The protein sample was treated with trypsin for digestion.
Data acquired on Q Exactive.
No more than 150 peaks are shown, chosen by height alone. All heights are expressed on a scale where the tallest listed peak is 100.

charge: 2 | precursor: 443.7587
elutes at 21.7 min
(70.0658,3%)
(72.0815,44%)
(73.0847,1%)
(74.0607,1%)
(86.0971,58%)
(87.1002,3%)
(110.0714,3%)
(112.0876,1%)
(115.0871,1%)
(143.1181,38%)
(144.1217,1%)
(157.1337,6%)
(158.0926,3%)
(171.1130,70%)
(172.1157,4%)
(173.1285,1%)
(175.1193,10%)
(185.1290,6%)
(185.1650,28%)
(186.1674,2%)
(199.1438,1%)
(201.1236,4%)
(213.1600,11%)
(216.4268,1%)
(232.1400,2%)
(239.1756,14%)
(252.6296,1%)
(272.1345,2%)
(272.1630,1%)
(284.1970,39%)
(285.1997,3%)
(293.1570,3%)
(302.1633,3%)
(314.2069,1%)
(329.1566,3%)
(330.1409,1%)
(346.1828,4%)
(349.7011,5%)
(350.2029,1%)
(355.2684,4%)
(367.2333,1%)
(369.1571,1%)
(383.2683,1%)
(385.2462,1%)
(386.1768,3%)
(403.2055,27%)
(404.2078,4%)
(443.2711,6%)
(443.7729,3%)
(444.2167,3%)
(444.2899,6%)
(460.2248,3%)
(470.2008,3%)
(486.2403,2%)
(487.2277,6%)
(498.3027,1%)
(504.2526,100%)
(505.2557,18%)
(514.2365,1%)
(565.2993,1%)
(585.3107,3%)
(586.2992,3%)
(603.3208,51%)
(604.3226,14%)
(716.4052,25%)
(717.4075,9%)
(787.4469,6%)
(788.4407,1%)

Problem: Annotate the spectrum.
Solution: 72.0815 = imm. V; 73.0847 = imm. V isotope; 74.0607 = imm. T; 86.0971 = imm. L/I; 87.1002 = imm. L/I isotope; 112.0876 = imm. R-NH3; 143.1181 = a2+; 144.1217 = a2+ isotope; 157.1337 = internal AL-CO; 158.0926 = y1-NH3+; 171.1130 = b2+; 172.1157 = b2+ isotope; 173.1285 = internal VT-CO; 175.1193 = y1+; 185.1290 = internal AL; 185.1650 = internal LV-CO; 186.1674 = internal LV-CO isotope; 201.1236 = internal VT; 213.1600 = internal LV; 252.6296 = y5++; 272.1345 = y2-NH3+; 284.1970 = b3+; 285.1997 = b3+ isotope; 293.1570 = y6-H2O++; 302.1633 = y6++; 314.2069 = internal LVT; 329.1566 = y3-NH3+; 330.1409 = internal TGGN; 346.1828 = y3+; 349.7011 = y7-H2O++; 350.2029 = y7-H2O++ isotope; 355.2684 = a4+; 383.2683 = b4+; 385.2462 = internal ALVT; 386.1768 = y4-NH3+; 403.2055 = y4+; 404.2078 = y4+ isotope; 486.2403 = y5-H2O+; 487.2277 = y5-NH3+; 504.2526 = y5+; 505.2557 = y5+ isotope; 585.3107 = y6-H2O+; 586.2992 = y6-NH3+; 603.3208 = y6+; 604.3226 = y6+ isotope; 716.4052 = y7+; 717.4075 = y7+ isotope; 787.4469 = y8+

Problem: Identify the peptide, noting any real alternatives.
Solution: {"VALVTGGNR": "99%"}

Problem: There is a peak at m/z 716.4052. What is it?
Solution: m/z 716.4052: y7+, the last 7 residues (LVTGGNR), charge 1+.

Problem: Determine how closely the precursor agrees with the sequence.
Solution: The calculated m/z equals 443.7589; accordingly, the error equals -0.4 ppm.

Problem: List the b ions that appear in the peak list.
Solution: b2, b3 and b4.

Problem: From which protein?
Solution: 3-oxoacyl-[acyl-carrier-protein] reductase (fabG, Q0RH73), residues 8 to 16.